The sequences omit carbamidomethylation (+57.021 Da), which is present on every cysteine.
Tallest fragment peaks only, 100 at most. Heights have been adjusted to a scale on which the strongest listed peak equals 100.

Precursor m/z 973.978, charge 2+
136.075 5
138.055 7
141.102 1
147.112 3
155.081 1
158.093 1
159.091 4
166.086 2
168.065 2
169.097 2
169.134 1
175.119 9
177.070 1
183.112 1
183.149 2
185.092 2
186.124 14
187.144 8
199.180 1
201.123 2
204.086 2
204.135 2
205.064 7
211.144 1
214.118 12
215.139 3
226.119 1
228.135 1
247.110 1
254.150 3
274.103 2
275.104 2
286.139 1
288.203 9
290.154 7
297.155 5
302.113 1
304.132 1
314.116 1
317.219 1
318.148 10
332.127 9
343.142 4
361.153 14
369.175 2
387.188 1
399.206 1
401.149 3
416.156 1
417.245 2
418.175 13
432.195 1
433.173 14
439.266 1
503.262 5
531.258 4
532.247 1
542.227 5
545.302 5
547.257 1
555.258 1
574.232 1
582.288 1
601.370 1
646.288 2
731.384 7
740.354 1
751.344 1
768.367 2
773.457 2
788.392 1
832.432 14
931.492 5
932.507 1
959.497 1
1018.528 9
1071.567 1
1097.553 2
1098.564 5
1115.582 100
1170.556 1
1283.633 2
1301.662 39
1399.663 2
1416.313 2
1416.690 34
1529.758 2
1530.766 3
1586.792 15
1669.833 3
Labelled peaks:
1115.582: y9
1301.662: y10
1416.690: y11
1586.792: y13
832.432: y6
433.173: int M[+15.9949]GID
186.124: a2
361.153: b3
418.175: b4
214.118: b2
318.148: int M[+15.9949]GI
288.203: y2
175.119: y1
1018.528: y8
205.064: int M[+15.9949]G
731.384: y5
1098.564: y9-NH3
545.302: y4
297.155: b3-CH4SO
503.262: a5
931.492: y7
159.091: Imm-W
531.258: b5
343.142: b3-H2O
1669.833: y14-CH4SO
401.149: b4-NH3
185.092: int PS
768.367: b7-CH4SO
646.288: b6
1399.663: y11-NH3
1529.758: y12
417.245: y3
201.123: int VT
183.112: int VT-H2O
302.113: int DW
304.132: int VM[+15.9949]G
247.110: int VM[+15.9949]
177.070: int M[+15.9949]G-CO
286.139: int GID
158.093: y1-NH3
582.288: b6-CH4SO
Top candidate: NVM[+15.9949]GIDWPSVTWQELR
Confidence in the match: 99%
Modified residues: oxidation on M3 | Share of listed intensity explained: 78% | Bonds covered: 14 of 15 | Source protein: Uncharacterized protein (DPMN_163179, A0A9D4ERL0) | Stretches of unproven order: N1-V2

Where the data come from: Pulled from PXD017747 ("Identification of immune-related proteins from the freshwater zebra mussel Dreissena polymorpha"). The sample under study is from Dreissena polymorpha. Proteins were proteolysed with trypsin. MS used: Q Exactive HF.